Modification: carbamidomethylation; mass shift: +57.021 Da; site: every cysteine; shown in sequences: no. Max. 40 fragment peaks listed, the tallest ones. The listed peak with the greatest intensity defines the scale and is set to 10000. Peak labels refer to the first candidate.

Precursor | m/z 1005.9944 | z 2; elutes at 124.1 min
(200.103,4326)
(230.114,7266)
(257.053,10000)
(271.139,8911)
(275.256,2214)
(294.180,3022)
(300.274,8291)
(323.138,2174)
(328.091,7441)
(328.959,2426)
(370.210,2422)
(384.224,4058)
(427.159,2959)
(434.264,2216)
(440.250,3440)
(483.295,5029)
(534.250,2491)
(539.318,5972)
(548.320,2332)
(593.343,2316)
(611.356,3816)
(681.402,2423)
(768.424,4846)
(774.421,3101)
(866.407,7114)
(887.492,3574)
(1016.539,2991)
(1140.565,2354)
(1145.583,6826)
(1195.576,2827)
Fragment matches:
257.053,y2 +AS(ph)
328.091,y3 +A
427.159,y4 +V
866.407,y8
200.103,b2 +AQ
271.139,b3 +A
384.224,b4 +L
483.295,b5 +V
611.356,b6 +Q
774.421,b7 +Y
887.492,b8 +L
1016.539,b9 +E
1145.583,b10 +E
230.114,y3-H3PO4
768.424,y8-H3PO4
593.343,b6-H2O
370.210,internal QVAA
440.250,internal PLTQ
539.318,internal PLTQV
Best match: AQALVQYLEEPLTQVAAS(ph) (prob. 0.99)
Modified residues: phosphorylation on S18
Chemical formula: C86H140N21O32P
Calculated mass: 2009.9711 Da
Mass error: +1.6 ppm
Protein match: Ragulator complex protein LAMTOR2 (LAMTOR2, Q9Y2Q5)
Residues: 108-125
Species: Homo sapiens
Observed mass: 2009.974 Da
Order taken from the database: A1-Q2, P11-Q14, A17-S18

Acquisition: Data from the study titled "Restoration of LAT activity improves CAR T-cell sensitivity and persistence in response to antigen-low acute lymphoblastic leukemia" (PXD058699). organism=Homo sapiens. Experimental condition: strain: Jurkat (CD22BBz CAR clone) co-incubated with NALM6; material: cells; time: 15 min co-incubation; extract: phosphopeptides (TiO2 and Fe-NTA enrichment); fraction: high pH fraction 5. The protease here was trypsin. Instrument: Q Exactive HF-X (fragmentation by HCD).